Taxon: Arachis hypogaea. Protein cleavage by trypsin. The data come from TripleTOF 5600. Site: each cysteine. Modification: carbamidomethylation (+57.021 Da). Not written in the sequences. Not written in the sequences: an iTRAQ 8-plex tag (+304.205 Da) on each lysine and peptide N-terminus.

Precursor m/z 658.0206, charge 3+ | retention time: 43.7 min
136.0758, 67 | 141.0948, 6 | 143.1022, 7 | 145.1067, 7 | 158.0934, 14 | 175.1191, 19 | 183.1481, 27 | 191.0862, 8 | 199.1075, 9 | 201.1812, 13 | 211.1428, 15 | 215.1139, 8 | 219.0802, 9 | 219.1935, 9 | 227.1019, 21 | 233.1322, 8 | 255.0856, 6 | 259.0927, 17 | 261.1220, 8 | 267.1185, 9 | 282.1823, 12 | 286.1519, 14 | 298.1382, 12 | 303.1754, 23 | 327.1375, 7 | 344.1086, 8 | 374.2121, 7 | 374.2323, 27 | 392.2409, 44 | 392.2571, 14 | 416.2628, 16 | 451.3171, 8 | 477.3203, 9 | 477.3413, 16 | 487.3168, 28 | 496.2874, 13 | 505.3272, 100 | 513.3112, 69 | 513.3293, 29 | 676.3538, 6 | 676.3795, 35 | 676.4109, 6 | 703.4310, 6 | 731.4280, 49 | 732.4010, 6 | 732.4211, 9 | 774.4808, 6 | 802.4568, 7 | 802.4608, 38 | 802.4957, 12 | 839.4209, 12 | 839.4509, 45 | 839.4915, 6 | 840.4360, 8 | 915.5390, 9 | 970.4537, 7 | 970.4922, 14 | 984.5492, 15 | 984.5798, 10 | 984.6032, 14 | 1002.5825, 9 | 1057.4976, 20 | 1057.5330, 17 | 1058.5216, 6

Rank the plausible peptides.
SLPEALSMYYPIAGR - 99%

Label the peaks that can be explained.
immonium Y (136.0758), y1-NH3 (158.0934), y1 (175.1191), internal-LP-CO (183.1481), internal-SM-CO (191.0862), internal-PE-CO (199.1075), internal-LP (211.1428), y2-NH3 (215.1139), internal-SM (219.0802), internal-PE (227.1019), internal-YP (261.1220), internal-PIA (282.1823), y3-NH3 (286.1519), internal-PEA (298.1382), y3 (303.1754), b1 (392.2409), y4 (416.2628), a2 (477.3413), b2-H2O (487.3168), y5-NH3 (496.2874), b2 (505.3272), y5 (513.3112), y6 (676.3795), a4 (703.4310), b4 (731.4280), b5 (802.4608), y7 (839.4509), b6 (915.5390), y8 (970.4922), b7-H2O (984.5798), b7 (1002.5825), y9 (1057.4976)

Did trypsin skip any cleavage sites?
There are none.